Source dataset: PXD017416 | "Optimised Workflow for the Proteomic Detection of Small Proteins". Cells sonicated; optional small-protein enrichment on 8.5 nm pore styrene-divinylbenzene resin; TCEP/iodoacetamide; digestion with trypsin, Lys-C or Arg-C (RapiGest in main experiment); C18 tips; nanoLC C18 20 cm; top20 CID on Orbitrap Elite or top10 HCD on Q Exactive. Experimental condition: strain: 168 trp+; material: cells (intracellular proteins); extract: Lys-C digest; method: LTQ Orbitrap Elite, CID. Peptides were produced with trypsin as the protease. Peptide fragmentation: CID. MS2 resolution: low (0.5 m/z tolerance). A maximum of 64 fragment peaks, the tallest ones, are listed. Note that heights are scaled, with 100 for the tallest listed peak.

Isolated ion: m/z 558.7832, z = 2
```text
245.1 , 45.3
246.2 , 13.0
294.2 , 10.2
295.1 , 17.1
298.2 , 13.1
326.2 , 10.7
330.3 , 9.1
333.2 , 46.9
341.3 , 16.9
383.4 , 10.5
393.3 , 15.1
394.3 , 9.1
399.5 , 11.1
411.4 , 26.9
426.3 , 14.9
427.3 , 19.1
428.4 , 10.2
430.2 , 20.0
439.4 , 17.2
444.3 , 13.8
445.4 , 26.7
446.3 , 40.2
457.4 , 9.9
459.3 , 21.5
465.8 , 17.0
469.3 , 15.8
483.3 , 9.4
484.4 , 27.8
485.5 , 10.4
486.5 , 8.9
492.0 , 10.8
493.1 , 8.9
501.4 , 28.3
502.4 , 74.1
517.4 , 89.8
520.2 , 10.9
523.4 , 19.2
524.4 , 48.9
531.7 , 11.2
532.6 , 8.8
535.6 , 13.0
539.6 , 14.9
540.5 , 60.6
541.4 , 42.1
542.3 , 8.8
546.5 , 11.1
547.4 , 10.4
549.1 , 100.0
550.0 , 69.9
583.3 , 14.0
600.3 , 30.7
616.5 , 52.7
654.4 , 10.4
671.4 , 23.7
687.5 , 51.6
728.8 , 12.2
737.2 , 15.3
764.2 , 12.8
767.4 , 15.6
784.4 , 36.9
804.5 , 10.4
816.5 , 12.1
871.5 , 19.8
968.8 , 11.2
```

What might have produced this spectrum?
DANEAVALSAR (0.99)

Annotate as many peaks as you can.
- y3, 333.2
- y4, 446.3
- y5, 517.4
- y6, 616.5
- y7, 687.5
- y8, 816.5
- b4, 430.2
- b6, 600.3
- b7, 671.4
- b8, 784.4
- b9, 871.5
- b5-H2O, 483.3
- b6-NH3, 583.3
- b7-NH3, 654.4
- b8-NH3, 767.4
- b5 or y10^2, 501.4

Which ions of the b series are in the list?
b4, b6, b7, b8 and b9.

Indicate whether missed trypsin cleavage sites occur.
None were missed.

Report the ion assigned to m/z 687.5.
The annotation at m/z 687.5 is y7, which stands for the last 7 residues (AVALSAR), charge 1+.

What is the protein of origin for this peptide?
Large ribosomal subunit protein uL4 (rplD, P42921), residues 158 to 168.